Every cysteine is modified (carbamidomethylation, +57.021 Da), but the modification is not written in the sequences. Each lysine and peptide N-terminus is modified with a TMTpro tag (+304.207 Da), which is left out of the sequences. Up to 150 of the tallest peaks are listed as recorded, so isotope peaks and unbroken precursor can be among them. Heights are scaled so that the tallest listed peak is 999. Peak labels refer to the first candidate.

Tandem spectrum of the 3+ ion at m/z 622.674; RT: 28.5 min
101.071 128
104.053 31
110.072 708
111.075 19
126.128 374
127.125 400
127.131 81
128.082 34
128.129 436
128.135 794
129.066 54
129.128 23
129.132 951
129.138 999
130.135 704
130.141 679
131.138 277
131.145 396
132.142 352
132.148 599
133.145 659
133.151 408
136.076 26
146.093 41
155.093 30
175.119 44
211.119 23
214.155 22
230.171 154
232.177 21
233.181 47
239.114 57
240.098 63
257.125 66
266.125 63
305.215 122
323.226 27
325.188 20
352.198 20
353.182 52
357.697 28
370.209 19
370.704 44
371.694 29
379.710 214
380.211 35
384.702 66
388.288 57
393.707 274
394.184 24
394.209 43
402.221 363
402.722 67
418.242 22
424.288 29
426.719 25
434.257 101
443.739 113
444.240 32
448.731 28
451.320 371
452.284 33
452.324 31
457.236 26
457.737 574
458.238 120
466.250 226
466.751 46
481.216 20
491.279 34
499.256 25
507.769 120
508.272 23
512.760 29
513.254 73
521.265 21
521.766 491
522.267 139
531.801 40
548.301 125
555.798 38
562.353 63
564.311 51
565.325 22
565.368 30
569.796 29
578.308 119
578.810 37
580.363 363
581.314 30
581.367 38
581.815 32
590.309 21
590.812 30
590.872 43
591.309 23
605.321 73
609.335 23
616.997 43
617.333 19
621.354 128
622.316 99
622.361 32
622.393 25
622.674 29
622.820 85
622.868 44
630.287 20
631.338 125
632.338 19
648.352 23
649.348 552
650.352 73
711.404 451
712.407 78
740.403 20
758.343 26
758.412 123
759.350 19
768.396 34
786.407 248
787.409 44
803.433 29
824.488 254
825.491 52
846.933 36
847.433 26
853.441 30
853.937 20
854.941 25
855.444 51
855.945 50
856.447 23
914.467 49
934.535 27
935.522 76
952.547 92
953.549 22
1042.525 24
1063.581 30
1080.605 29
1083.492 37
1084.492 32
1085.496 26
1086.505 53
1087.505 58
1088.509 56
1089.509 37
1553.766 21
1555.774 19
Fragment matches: 101.071: imm. Q | 104.053: imm. M | 110.072: imm. H | 111.075: imm. H isotope | 126.128: reporter ion | 127.125: reporter ion | 127.131: reporter ion | 128.129: reporter ion | 128.135: reporter ion | 129.128: reporter ion | 129.132: reporter ion | 129.138: reporter ion | 130.135: reporter ion | 130.141: reporter ion | 131.138: reporter ion | 131.145: reporter ion | 132.142: reporter ion | 132.148: reporter ion | 133.145: reporter ion | 133.151: reporter ion | 211.119: internal TH-CO | 239.114: internal TH | 257.125: internal QQ | 266.125: internal HQ | 305.215: whole tag | 370.209: internal QQL | 384.702: b5-H2O^2 | 393.707: b5^2 | 394.184: internal HQQ | 394.209: b5^2 isotope | 434.257: b1 | 448.731: b6-H2O^2 | 451.320: y1 | 452.324: y1 isotope | 457.737: b6^2 | 458.238: b6^2 isotope | 491.279: b2 | 512.760: b7-H2O^2 | 513.254: b7-NH3^2 | 521.766: b7^2 | 522.267: b7^2 isotope | 531.801: y6-H2O^2 | 548.301: b3 | 562.353: y2-H2O | 569.796: b8-NH3^2 | 578.308: b8^2 | 578.810: b8^2 isotope | 580.363: y2 | 581.367: y2 isotope | 609.335: y7^2 | 616.997: precursor-NH3^3 | 617.333: precursor-NH3^3 isotope | 621.354: a4 | 622.361: a4 isotope | 622.674: precursor^3 | 631.338: b4-H2O | 632.338: b4-H2O isotope | 649.348: b4 | 650.352: b4 isotope | 711.404: y3 | 712.407: y3 isotope | 758.412: a5 | 768.396: b5-H2O | 786.407: b5 | 787.409: b5 isotope | 824.488: y4 | 825.491: y4 isotope | 914.467: b6 | 934.535: y5-H2O | 935.522: y5-NH3 | 952.547: y5 | 953.549: y5 isotope | 1042.525: b7 | 1063.581: y6-NH3 | 1080.605: y6
Top hit: EGGTHQQLMEK - confident
Mods: only the fixed ones | Share of listed intensity explained: 81% | Backbone bonds with an ion: 10 of 10 | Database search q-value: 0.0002 | Protein match: Antigen peptide transporter 1 (TAP1, Q03518) | Species: Homo sapiens | Order not shown by the fragments: none

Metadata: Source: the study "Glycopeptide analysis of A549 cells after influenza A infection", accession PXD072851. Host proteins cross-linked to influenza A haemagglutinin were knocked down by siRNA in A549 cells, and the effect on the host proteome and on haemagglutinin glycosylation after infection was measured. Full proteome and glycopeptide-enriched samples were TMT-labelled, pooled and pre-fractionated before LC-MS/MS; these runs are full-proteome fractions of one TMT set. Cells lysed in strong lysis buffer, trypsin digestion, TMT labelling, glycopeptide enrichment with phenylboronic acid beads (glyco proteome), off-line pre-fractionation, nano-LC-MS/MS on Orbitrap (Q Exactive Plus / Exploris 480). Recorded for this sample: organism: Homo sapiens; influenza A virus; strain: A549; material: cells; fraction: F13. The proteins underwent trypsin digestion. The spectra were recorded with HCD fragmentation.